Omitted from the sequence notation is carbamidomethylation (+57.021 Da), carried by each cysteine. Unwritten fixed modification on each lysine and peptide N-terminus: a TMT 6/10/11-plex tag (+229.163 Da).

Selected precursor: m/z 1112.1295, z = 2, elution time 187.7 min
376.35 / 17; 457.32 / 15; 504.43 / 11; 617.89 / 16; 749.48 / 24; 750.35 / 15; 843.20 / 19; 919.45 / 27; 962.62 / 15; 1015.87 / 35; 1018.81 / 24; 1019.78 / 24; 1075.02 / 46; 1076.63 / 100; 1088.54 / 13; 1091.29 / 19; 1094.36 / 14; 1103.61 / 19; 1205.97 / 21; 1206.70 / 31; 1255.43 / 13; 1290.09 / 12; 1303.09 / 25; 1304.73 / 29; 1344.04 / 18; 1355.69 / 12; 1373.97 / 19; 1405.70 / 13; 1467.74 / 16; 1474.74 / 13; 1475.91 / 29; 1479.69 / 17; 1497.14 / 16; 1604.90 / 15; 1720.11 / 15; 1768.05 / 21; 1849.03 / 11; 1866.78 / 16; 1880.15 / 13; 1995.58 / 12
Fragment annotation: 376.35 y1; 457.32 b2; 504.43 y2; 749.48 b4; 750.35 b4 iso1; 919.45 b6; 1018.81 b7; 1075.02 y7; 1103.61 precursor-H2O++; 1205.97 y8; 1304.73 y9; 1474.74 y11; 1720.11 b13; 1880.15 y14
What it could be:
  NLYEGLVMTEVQIQK (confidence 99%)
Chemical formula: C94[13C]8H169N21[15N]2O29S; Precursor error: +2.6 ppm; Intensity explained: 34%; Bonds covered: 8 of 14; Source protein: GrpE protein homolog 1, mitochondrial (GRPEL1, Q9HAV7); Taxon: Homo sapiens

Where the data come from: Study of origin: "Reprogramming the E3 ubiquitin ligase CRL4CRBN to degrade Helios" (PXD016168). Organism(s): Homo sapiens. Sample details: run type: fraction series; strain: Jurkat; material: cells; health: T-cell acute lymphoblastic leukemia cell line; time: 4 hours; tmt channels: vehicle (DMSO) x3, ALV1 1 µM, ALV2 1 µM; fraction: 9. For digestion, trypsin was used. The instrument in this experiment was Orbitrap Fusion Lumos; ions were fragmented by CID. Fragment m/z values are accurate only to about 0.5.